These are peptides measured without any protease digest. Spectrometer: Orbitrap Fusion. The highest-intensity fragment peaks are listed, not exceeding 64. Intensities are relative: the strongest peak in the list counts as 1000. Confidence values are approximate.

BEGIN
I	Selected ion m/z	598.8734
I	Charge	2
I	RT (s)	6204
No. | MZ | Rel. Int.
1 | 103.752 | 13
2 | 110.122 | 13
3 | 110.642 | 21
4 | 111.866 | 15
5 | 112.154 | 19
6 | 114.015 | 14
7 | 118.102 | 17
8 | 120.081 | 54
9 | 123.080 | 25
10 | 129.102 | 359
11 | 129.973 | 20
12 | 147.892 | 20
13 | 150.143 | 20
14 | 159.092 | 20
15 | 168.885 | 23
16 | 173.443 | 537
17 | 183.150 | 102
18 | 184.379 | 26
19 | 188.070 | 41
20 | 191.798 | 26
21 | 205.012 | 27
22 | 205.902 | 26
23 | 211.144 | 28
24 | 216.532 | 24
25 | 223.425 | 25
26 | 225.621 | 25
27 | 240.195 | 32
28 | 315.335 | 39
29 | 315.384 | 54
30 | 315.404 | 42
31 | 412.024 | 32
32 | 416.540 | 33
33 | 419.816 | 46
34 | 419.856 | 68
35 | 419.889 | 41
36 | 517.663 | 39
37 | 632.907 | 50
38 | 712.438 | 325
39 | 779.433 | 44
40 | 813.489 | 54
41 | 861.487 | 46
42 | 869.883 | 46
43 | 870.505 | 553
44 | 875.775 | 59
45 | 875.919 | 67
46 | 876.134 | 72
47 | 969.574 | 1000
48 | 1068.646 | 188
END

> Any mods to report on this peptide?
No.

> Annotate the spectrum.
712.44 y6, 813.49 y7 +T, 870.51 y8 +G, 969.57 y9 +V, 1068.65 y10 +V, 211.14 b2-NH3

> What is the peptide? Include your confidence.
KVVGTPEVLRV (99%)